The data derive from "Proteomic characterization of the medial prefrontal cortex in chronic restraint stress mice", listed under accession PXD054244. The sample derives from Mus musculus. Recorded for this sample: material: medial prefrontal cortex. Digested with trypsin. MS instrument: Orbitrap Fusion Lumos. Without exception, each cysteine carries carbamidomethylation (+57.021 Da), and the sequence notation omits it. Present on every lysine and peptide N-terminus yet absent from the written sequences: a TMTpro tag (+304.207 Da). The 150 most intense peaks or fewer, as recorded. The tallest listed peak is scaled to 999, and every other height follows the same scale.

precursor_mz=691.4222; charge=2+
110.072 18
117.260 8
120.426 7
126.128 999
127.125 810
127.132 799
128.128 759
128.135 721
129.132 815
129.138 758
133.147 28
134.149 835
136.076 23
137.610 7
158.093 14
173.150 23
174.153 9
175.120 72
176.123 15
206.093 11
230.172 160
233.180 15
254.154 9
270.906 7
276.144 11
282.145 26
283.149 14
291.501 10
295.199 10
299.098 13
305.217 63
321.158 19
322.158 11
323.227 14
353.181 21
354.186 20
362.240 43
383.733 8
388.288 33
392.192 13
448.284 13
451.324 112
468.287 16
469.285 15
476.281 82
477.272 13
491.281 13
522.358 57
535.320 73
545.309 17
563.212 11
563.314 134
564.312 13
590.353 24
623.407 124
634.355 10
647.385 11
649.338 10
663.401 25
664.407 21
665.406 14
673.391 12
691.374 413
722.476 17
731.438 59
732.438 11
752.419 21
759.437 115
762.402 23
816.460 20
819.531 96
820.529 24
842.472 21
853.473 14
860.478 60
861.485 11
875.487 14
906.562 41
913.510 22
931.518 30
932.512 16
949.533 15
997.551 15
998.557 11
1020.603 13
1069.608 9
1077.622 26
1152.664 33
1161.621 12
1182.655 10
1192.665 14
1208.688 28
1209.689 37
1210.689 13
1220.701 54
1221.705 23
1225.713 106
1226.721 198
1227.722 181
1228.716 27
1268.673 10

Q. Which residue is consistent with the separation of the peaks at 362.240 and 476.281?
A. The residue matching the gap of 114.041 is asparagine (N), residue mass 114.043.

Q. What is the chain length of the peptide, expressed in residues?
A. The peptide is 8 residues long.

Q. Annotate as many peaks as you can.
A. reporter ion (126.128) | reporter ion (134.149) | reporter ion (129.132) | reporter ion (127.125) | reporter ion (127.132) | reporter ion (128.128) | reporter ion (129.138) | reporter ion (128.135) | b3+ (563.314) | y3+ (623.407) | b5+ (759.437) | y1+ (451.324) | y5+ (819.531) | b2+ (476.281) | a3+ (535.320) | intact tag (305.217) | b6+ (860.478) | a5+ (731.438) | y2+ (522.358) | b1+ (362.240) | y6+ (906.562) | b7+ (931.518) | reporter ion (133.147) | y5+ isotope (820.529) | b7-H2O+ (913.510) | b6-H2O+ (842.472) | y4+ (722.476) | y7+ (1020.603) | a2+ (448.284) | a5+ isotope (732.438) | b6+ isotope (861.485)

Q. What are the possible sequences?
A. GNSPVTAK - secure

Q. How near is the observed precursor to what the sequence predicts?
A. The mass error is +5.5 ppm, as the calculated m/z is 691.4184.

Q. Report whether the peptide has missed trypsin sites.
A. No, none.

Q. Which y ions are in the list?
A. y1, y2, y3, y4, y5, y6 and y7.